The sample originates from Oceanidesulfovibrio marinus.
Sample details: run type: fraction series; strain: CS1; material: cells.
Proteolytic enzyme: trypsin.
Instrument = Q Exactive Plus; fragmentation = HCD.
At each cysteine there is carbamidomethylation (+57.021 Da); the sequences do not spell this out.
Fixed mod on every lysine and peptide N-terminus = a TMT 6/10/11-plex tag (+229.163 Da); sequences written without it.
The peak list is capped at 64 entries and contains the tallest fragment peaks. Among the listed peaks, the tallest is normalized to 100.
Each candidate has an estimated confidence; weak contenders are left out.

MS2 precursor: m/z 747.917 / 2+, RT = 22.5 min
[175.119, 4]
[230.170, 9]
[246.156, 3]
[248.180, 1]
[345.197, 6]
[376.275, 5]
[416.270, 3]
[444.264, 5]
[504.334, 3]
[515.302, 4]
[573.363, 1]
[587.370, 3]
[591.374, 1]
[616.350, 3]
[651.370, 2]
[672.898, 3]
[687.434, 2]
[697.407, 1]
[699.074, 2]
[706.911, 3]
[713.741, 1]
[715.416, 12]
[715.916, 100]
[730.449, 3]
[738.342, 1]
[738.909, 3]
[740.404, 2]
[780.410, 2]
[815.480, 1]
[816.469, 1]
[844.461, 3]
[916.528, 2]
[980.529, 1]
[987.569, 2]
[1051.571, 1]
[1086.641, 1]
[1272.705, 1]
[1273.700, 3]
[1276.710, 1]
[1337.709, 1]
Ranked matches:
1. DVATVEM(+15.99)GAK	confident, 99%
Chemical formula: C58[13C]8H113N13[15N]2O21S
Calculated mass: 1493.8165 Da
Bond coverage: 8 of 9
Observed mass: 1493.819 Da
Stretches of unproven order: G8-A9
Matched peaks:
ion	m/z
y(1)	376.28
y(3)	504.33
y(4)	651.37
y(5)	780.41
y(7)	980.53
y(8)	1051.57
b(1)	345.20
b(2)	444.26
b(3)	515.30
b(4)	616.35
b(5)	715.42
b(6)	844.46
y(4)-64	587.37
y(6)-64	815.48
y(7)-64	916.53
y(8)-64	987.57
y(9)-64	1086.64
b(5)-18	697.41
a(2)	416.27
a(6)	816.47
prec-64(2+)	715.92
prec-18(2+)	738.91
cleaved tag	230.17